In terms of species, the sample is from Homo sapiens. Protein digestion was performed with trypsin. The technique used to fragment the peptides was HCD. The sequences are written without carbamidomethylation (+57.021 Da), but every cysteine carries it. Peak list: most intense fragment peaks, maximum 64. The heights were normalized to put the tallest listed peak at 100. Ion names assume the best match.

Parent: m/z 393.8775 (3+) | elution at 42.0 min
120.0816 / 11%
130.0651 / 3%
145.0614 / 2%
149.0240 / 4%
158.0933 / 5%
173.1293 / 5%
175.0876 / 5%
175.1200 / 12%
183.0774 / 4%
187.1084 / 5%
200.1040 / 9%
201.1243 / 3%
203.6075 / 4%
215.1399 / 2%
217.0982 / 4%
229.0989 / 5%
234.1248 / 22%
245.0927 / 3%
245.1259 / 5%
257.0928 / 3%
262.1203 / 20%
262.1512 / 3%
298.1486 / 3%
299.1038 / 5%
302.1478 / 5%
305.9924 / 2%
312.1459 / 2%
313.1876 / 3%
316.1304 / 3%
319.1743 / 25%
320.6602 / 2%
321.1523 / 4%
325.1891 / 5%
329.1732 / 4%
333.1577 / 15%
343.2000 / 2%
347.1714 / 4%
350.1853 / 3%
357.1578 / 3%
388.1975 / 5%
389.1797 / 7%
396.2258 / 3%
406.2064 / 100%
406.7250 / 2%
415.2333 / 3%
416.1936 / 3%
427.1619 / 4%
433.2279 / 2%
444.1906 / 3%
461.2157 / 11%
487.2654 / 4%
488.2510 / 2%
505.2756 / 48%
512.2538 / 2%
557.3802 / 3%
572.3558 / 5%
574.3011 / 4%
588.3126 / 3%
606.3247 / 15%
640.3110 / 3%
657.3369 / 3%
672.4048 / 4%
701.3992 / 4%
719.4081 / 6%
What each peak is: 406.2064 y4, 505.2756 y5, 319.1743 y3, 234.1248 a2, 262.1203 b2, 606.3247 y6, 333.1577 b3, 175.1200 y1, 120.0816 immonium F, 461.2157 b4, 200.1040 AQ internal, 389.1797 y4-NH3, 719.4081 y7, 245.1259 y2-NH3, 158.0933 y1-NH3, 173.1293 TV-CO internal, 325.1891 QLT-H2O internal, 388.1975 p-NH3+++, 302.1478 y3-NH3, 187.1084 VS internal, 574.3011 b5, 701.3992 y7-H2O, 203.6075 y4++, 487.2654 y5-H2O, 347.1714 FAQ internal, 588.3126 y6-H2O, 657.3369 b6-H2O, 262.1512 y2, 415.2333 y8-H2O++, 313.1876 AQL internal, 245.0927 b2-NH3, 316.1304 b3-NH3, 444.1906 b4-NH3, 201.1243 TV internal, 145.0614 SG internal, 215.1399 LT internal, 343.2000 QLT internal, 488.2510 y5-NH3
Putative peptide: NFAQLTVSGSR
P(correct): 99%
PTMs: none
Molecular formula: C50H82N16O17
Share of listed intensity explained: 82%
Bonds covered: 9 of 10
Protein match: Replication factor C subunit 4 (RFC4, P35249)
Organism: Homo sapiens
Precursor neutral mass: 1178.611 Da
Order not fixed by the main ion series: N1-F2